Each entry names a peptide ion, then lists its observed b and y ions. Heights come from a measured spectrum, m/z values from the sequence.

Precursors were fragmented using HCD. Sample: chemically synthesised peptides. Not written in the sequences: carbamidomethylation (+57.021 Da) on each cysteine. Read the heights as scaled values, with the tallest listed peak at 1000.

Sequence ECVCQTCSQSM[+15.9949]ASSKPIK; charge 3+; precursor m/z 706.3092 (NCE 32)
147.113 (329) [y1] 290.081 (421) [b2] 357.250 (737) [y3] 389.149 (250) [b3] 482.760 (145) [y9^2]
572.377 (316) [y5] 659.409 (276) [y6] 670.321 (395) [y12^2] 720.845 (605) [y13^2] 730.446 (329) [y7]
784.874 (368) [y14^2] 864.889 (1000) [y15^2] 914.424 (368) [y16^2] 929.365 (118) [b16^2] 964.513 (421) [y9]
1092.572 (197) [y10] 1179.604 (171) [y11] 1339.634 (118) [y12] 1440.682 (171) [y13]

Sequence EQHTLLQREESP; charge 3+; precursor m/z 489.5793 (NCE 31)
116.071 (75) [y1] 258.108 (65) [b2] 305.153 (32) [b5^2] 395.167 (54) [b3] 461.188 (43) [y4]
496.215 (237) [b4] 609.299 (387) [b5] 617.289 (1000) [y5] 722.383 (172) [b6] 745.348 (452) [y6]

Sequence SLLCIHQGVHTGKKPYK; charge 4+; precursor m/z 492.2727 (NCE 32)
147.113 (80) [y1] 201.123 (260) [b2] 310.176 (30) [y2] 314.207 (20) [b3] 407.229 (150) [y3]
411.248 (40) [y7^2] 460.590 (60) [y12^3] 479.777 (70) [y8^2] 498.284 (70) [y13^3] 535.324 (40) [y4]
551.628 (340) [y14^3] 557.822 (80) [y10^2] 589.323 (1000) [y15^3] 621.851 (90) [y11^2] 623.822 (20) [b11^2]
627.017 (50) [y16^3] 690.381 (350) [y12^2] 720.440 (60) [y6] 746.923 (280) [y13^2] 821.488 (80) [y7]
826.938 (130) [y14^2] 958.547 (30) [y8] 1114.637 (20) [y10]